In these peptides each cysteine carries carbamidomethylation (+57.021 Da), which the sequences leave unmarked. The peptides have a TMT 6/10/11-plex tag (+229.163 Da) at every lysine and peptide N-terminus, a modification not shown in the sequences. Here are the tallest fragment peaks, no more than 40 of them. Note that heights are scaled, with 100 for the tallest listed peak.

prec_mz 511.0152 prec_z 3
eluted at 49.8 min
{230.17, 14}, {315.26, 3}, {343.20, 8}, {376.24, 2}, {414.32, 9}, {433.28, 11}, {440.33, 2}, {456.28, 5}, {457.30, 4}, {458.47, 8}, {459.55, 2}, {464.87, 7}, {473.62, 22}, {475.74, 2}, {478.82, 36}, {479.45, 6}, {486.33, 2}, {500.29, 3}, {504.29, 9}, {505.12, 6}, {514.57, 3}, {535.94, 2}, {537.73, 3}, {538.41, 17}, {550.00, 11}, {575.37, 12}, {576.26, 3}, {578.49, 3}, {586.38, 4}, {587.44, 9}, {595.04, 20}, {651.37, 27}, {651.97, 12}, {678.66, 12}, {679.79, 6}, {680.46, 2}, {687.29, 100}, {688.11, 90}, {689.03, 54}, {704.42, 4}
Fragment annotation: b4(2+) = 478.82 | y7(2+) = 595.04 | y6(2+) = 538.41 | y4 = 575.37 | b6(2+) = 550.00 | y2 = 433.28 | y3 = 504.29 | b1 = 343.20 | b2 = 456.28 | a1 = 315.26 | y4 13C = 576.26 | b7(2+) = 578.49 | y1 = 376.24 | y3-18 = 486.33
Potential peptides:
#1 LIKE(+14.02)AAGK (confidence 85%)
#2 none of these (confidence 15%)
Formula: C62[13C]12H130N13[15N]3O17; Calculated mass: 1530.0113 Da; Intensity explained: 26%; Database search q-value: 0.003; Order not shown by the fragments: K3-E4

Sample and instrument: Organism(s): Homo sapiens. Recorded for this sample: material: formalin-fixed paraffin-embedded tumour tissue; clinical group: soft tissue sarcoma; mixed: 10 sarcoma patient samples plus pooled reference; fraction: high-pH fraction 05. Cleaved with trypsin. Fragmentation was carried out by CID, with Orbitrap Fusion Lumos as the instrument. Low-resolution MS/MS; allow 0.5 m/z on fragment masses.